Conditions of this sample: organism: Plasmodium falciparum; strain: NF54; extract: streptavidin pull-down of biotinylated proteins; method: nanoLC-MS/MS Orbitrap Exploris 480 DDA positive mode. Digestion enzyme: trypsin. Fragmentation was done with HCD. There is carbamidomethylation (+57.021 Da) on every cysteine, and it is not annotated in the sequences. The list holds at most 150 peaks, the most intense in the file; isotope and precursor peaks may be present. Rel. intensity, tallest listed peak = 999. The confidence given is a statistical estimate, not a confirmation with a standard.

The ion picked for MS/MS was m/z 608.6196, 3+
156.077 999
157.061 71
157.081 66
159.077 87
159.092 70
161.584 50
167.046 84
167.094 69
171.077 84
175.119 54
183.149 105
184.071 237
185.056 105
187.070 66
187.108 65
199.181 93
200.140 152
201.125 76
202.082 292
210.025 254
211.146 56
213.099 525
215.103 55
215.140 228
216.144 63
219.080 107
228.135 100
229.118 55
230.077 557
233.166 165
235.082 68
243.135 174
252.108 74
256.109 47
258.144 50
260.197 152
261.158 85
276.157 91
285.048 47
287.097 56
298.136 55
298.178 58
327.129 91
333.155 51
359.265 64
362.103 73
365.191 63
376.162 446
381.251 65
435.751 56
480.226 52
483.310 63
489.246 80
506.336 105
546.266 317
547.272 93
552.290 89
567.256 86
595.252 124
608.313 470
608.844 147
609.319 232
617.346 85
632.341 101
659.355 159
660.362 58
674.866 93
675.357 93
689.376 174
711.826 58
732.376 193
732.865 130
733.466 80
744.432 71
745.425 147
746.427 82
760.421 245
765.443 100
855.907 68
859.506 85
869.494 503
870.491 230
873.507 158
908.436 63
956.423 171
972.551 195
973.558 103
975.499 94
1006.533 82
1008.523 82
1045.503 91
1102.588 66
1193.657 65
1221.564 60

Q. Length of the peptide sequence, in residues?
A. 16 amino acid residues.

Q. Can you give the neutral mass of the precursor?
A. The expression (m/z − 1.00728) × 3 evaluates to 1822.837 Da.

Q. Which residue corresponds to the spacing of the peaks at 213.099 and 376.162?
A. Observed 163.063, residue mass 163.063, matched to tyrosine (Y).

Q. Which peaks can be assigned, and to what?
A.
156.077: y1
230.077: b2
213.099: y2
869.494: y8
376.162: y3
546.266: y5
202.082: a2
870.491: y8 M+1
732.376: y13^2
659.355: y6
674.866: y12^2
547.272: y5 M+1
552.290: y10-17^2
617.346: y11^2
1006.533: y9
489.246: y4
362.103: int DMD
157.081: y1 M+1
381.251: int PLIG
365.191: int INH
660.362: y6 M+1

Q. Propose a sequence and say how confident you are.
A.
1. NDMDDINHPLIGIYGH (very strong)

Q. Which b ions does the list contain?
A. b2.

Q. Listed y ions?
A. y1, y2, y3, y4, y5, y6, y8, y9, y11, y12 and y13.